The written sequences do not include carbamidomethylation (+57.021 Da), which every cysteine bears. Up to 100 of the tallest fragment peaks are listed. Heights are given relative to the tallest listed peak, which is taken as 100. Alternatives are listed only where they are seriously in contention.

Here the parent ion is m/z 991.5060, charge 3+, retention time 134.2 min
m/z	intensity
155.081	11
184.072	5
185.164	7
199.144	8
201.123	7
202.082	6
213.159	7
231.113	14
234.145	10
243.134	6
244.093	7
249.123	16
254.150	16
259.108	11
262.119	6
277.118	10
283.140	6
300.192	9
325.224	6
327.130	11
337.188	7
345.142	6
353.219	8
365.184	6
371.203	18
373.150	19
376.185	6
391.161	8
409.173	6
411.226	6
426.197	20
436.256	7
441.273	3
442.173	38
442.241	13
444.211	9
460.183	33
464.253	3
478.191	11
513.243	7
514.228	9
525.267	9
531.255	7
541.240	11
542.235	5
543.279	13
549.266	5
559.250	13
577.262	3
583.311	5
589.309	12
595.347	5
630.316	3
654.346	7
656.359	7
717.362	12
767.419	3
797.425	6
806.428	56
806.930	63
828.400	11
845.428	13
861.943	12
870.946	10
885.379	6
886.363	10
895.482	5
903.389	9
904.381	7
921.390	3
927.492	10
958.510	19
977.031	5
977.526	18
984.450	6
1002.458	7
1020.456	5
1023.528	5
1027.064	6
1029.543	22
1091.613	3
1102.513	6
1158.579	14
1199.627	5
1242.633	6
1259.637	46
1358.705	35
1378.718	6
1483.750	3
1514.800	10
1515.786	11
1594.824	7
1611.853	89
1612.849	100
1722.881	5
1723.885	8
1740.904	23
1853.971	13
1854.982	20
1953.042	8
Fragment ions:
m/z 1612.849: y15+i
m/z 1611.853: y15
m/z 806.930: y15^2+i
m/z 806.428: y15^2
m/z 1259.637: y11
m/z 1358.705: y12
m/z 460.183: b4-H2O
m/z 1740.904: y16
m/z 1029.543: y9
m/z 1854.982: y17+i
m/z 958.510: y8
m/z 373.150: b3-H2O
m/z 371.203: y3
m/z 249.123: a2
m/z 254.150: internal PGV
m/z 1158.579: y10
m/z 442.241: y4
m/z 845.428: y7
m/z 559.250: b5-H2O
m/z 1853.971: y17
m/z 861.943: y16-H2O^2
m/z 589.309: y5
m/z 717.362: y6
m/z 155.081: internal PG
m/z 327.130: internal DQT-H2O
m/z 478.191: b4
m/z 828.400: y7-NH3
m/z 259.108: b2-H2O
m/z 277.118: b2
m/z 870.946: y16^2
m/z 927.492: y17^2
m/z 1514.800: y14
m/z 234.145: y2
m/z 444.211: internal VDQT
m/z 300.192: internal TVV
m/z 903.389: b8-H2O
m/z 391.161: b3
m/z 1953.042: y18
m/z 1723.885: y16-H2O+i
m/z 199.144: internal VV
m/z 353.219: internal PGVV
m/z 1002.458: b9-H2O
m/z 213.159: internal VI
m/z 201.123: internal TV
m/z 244.093: internal DQ
m/z 185.164: internal VI-CO
m/z 1594.824: y15-NH3
m/z 345.142: internal DQT
m/z 1102.513: b10-NH3
m/z 202.082: internal NS
m/z 797.425: y15-H2O^2
m/z 262.119: internal FN
m/z 243.134: internal IE
m/z 549.266: a5
m/z 977.031: y18^2
m/z 583.311: internal PGVVTE
m/z 1722.881: y16-H2O
m/z 184.072: internal NS-H2O
m/z 1020.456: b9
m/z 630.316: y11^2
m/z 441.273: internal VVIE
m/z 577.262: b5
m/z 921.390: b8
Proposed sequence: EFNSVDQTVVIEPGVVTEALQQFAHSK
ID confidence: 0.99
Next best: -
Elemental formula: C132H206N34O44; Mass error: +1.2 ppm; Bond coverage: 21 of 26; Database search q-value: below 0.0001; From protein: FAD-binding oxidoreductase (B9G79_04805, A0A1Z3N646)

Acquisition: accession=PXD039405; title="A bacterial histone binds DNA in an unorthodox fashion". Conditions of this sample: organism: Bdellovibrio bacteriovorus; material: cells; extract: whole cell extract; method: Q Exactive, HCD, 120 min gradient. The protease here was trypsin. Ion dissociation was performed by HCD.